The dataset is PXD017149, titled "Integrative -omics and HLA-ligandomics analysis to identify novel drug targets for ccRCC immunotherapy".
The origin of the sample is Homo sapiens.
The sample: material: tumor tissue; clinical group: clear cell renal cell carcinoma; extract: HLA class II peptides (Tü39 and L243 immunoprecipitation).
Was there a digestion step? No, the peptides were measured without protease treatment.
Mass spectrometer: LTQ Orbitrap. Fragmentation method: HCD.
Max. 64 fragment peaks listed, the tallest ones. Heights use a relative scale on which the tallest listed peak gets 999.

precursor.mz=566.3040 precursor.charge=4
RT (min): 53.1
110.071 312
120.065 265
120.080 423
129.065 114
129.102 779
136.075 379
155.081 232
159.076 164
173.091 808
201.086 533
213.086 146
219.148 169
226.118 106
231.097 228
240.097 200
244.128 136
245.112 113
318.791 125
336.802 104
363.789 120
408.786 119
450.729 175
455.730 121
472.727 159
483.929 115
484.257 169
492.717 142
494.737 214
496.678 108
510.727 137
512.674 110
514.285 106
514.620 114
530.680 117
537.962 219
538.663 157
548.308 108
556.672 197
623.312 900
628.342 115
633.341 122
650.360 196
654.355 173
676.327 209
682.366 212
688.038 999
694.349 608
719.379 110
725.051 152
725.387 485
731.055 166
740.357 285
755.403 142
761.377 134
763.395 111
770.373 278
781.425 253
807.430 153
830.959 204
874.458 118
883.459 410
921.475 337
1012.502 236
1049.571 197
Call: AETGDKVYVHLKNLASRPYT (0.99)
Modifications: none
Mass error: +2.9 ppm
Backbone bonds with an ion: 13 of 19
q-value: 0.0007
Organism: Homo sapiens
Order taken from the database: G4-K6, Y8-V9, H10-L11, S16-R17, P18-Y19
Assignments: y1 = 120.065, y5 = 623.312, y6 = 694.349, y7 = 807.430, y8 = 921.475, y9 = 1049.571, y11^2+ = 650.360, y13^2+ = 781.425, y14^2+ = 830.959, y17^3+ = 654.355, y18^3+ = 688.038, y19^3+ = 731.055, b2 = 201.086, b17^3+ = 628.342, b13-H2O^2+ = 719.379, a2 = 173.091, int TG = 159.076, int ET-H2O = 213.086, int ET = 231.097, int DK = 244.128, immonium H = 110.071, immonium Y = 136.075